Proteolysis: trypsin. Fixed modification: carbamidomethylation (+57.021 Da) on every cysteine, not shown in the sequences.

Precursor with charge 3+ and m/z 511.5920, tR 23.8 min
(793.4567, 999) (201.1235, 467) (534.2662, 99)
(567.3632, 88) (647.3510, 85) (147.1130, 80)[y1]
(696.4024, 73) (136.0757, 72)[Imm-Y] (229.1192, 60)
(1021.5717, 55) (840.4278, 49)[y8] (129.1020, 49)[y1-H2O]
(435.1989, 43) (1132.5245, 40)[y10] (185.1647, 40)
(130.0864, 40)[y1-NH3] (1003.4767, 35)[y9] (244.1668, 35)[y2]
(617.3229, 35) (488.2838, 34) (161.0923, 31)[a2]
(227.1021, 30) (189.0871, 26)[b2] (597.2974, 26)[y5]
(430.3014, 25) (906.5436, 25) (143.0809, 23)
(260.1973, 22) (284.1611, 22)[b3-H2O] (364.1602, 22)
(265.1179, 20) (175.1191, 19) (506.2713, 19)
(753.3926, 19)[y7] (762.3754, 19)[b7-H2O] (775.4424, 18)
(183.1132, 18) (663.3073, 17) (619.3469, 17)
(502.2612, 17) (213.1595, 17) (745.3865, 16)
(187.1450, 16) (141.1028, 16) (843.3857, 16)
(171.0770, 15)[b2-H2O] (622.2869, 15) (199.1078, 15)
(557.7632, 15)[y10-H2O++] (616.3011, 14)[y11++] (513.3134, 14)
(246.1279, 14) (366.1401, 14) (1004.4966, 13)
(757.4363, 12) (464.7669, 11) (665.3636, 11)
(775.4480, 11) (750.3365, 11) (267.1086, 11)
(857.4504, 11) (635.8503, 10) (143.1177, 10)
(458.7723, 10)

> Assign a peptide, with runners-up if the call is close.
STLVEYSGVSHEPK - 99%
Probable co-eluting peptide: DLPEHAVLK (2+), giving b2 229.1192, y2 260.1973, y4 430.3014, y5 567.3632, b6 663.3073, y6 696.4024, y7 793.4567, y8 906.5436